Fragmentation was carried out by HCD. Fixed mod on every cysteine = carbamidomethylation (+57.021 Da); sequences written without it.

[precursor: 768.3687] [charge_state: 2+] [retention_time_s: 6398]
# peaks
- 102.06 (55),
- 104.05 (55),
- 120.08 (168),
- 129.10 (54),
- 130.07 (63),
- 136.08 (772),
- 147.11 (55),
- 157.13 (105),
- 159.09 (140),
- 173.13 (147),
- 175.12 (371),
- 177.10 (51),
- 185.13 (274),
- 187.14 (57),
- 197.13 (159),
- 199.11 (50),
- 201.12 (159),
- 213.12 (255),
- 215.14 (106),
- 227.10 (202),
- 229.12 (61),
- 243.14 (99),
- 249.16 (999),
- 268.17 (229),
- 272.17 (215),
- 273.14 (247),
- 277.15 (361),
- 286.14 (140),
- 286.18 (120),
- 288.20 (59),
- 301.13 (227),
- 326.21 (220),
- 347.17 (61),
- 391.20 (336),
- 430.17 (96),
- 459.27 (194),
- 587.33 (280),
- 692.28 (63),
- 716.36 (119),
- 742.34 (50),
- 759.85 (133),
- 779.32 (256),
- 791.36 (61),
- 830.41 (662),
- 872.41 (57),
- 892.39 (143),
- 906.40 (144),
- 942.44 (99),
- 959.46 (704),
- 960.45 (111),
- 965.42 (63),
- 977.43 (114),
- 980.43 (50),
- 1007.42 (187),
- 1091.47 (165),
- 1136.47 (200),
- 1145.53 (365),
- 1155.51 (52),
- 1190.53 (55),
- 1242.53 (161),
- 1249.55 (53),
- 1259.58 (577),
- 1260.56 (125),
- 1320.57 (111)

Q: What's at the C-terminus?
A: Arginine (R)

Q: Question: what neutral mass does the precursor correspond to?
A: The m/z less the proton mass (1.00728), all multiplied by 2, is 1534.723 Da.

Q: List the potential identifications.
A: YINWENEQGNLR
Match confidence: 99%

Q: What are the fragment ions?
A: 102.06 Imm-E, 136.08 Imm-Y, 159.09 Imm-W, 175.12 y1, 249.16 a2, 273.14 NW-CO internal, 277.15 b2, 288.20 y2, 301.13 NW internal, 391.20 b3, 459.27 y4, 587.33 y5, 716.36 y6, 759.85 precursor-NH3++, 830.41 y7, 942.44 y8-NH3, 959.46 y8, 1145.53 y9, 1259.58 y10

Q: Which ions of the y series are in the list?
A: y1, y2, y4, y5, y6, y7, y8, y9 and y10.

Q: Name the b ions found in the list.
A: b2 and b3.

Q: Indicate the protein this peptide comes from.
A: Pre-mRNA-processing factor 39 (PRPF39, Q86UA1), residues 212 to 223.

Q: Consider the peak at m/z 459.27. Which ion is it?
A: That's y4 at m/z 459.27, in other words the last 4 residues (GNLR), charge 1+.